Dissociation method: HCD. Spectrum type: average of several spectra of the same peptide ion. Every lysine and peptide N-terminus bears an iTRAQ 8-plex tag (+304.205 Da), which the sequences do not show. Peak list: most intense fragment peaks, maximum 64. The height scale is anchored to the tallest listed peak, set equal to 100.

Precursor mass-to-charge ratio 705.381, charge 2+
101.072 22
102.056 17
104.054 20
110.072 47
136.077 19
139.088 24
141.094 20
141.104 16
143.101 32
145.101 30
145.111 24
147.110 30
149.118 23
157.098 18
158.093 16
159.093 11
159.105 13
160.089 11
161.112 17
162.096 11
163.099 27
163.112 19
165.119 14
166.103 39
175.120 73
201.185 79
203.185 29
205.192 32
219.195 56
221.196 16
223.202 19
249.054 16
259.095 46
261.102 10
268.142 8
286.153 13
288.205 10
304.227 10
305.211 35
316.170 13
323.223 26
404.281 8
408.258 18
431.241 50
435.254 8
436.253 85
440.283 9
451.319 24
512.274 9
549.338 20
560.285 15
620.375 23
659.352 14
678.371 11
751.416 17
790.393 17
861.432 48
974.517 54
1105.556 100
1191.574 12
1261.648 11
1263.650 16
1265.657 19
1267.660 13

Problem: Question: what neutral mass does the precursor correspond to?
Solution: 1408.747 Da = 2 × (m/z − 1.00728).

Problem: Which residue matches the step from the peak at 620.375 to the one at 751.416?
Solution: Spacing 131.041 -> methionine (M), residue mass 131.040.

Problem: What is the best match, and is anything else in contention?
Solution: MIAMVEGAQR (confidence 99%)

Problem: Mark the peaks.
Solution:
  101.07 imm. Q
  102.06 imm. E
  104.05 imm. M
  158.09 y1-NH3+
  175.12 y1+
  286.15 y2-NH3+
  305.21 tag ion
  316.17 IAM internal
  408.26 a1+
  431.24 y4+
  436.25 b1+
  549.34 b2+
  560.29 y5+
  620.38 b3+
  659.35 y6+
  751.42 b4+
  790.39 y7+
  861.43 y8+
  974.52 y9+

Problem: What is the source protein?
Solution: Potassium-transporting ATPase ATP-binding subunit (kdpB, P03960), residues 203 to 212.

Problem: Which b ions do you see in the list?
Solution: b1, b2, b3 and b4.

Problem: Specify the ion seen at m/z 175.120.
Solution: For m/z 175.120, the assignment is y1+: the last residue (R), charge 1+.